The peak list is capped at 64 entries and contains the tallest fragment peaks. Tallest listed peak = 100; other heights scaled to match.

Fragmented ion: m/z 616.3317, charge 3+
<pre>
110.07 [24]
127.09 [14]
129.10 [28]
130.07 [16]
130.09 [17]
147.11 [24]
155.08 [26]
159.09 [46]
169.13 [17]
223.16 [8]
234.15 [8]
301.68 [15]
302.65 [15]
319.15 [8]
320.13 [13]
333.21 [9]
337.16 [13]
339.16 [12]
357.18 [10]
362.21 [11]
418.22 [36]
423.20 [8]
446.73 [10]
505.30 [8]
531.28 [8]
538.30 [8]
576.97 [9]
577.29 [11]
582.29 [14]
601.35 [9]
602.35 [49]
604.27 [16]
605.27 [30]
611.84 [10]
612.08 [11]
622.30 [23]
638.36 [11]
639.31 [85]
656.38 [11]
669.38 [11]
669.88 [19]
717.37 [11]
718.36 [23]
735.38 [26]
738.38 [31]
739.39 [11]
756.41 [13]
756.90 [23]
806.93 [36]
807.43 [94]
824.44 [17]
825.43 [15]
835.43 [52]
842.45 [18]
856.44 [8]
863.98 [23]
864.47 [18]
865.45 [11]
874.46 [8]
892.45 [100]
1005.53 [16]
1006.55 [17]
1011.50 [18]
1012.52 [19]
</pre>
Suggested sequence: QKAGIGTWLGPVGGYGASK
Match confidence: 99%
Modified residues: none | Chemical formula: C84H131N23O24 | Precursor error: -0.2 ppm | Intensity explained: 52% | Bonds covered: 10 of 18 | Protein match: Enterotoxin (Amuc_0216, B2UMB0) | Position in protein: 501-519 | Taxon: Akkermansia muciniphila
Peaks accounted for: 127.09 (internal GP-CO); 129.10 (y1-H2O); 130.09 (y1-NH3); 147.11 (y1); 155.08 (internal GP); 159.09 (imm(W)); 234.15 (y2); 362.21 (y4); 418.22 (y9²⁺); 446.73 (y10²⁺); 538.30 (b6-NH3); 582.29 (y6); 638.36 (b7-H2O); 639.31 (y7); 656.38 (b7); 738.38 (y8); 807.43 (b17²⁺); 824.44 (b8-H2O); 825.43 (b8-NH3); 835.43 (y9); 842.45 (b8); 874.46 (y10-H2O); 892.45 (y10); 1005.53 (y11)

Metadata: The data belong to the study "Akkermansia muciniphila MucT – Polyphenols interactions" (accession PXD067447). Source organism: Akkermansia muciniphila ATCC BAA-835. Sample conditions: strain: MucT (ATCC BAA-835); material: cells; medium: basal medium; treatment: vehicle control; time: 21 h. The protease used was trypsin. Spectra were acquired by HCD fragmentation; the instrument was Orbitrap Exploris 480.